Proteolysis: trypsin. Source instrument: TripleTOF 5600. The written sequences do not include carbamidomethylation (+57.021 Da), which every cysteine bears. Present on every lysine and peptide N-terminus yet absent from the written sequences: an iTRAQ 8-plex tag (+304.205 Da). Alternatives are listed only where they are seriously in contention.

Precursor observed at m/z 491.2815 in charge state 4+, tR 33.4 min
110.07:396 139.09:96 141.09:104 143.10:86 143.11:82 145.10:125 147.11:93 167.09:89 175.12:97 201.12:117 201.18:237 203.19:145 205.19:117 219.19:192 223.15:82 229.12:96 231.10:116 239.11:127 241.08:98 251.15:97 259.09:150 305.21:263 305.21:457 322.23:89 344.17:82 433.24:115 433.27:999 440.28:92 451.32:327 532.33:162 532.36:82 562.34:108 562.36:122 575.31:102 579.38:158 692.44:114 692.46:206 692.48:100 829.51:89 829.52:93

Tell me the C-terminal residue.
K (lysine).

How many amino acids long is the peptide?
11 amino acid residues.

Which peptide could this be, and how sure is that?
QVEEELTHLQK
Confidence: 99%
Alternatives: none

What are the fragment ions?
433.27 [b1], 305.21 [intact tag], 110.07 [imm H], 451.32 [y1], 692.46 [y3], 532.33 [b2], 579.38 [y2], 562.36 [y2-NH3], 829.52 [y4]

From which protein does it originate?
Tropomyosin 4 (TPM4, A0ABI7YWS0), residues 38 to 48.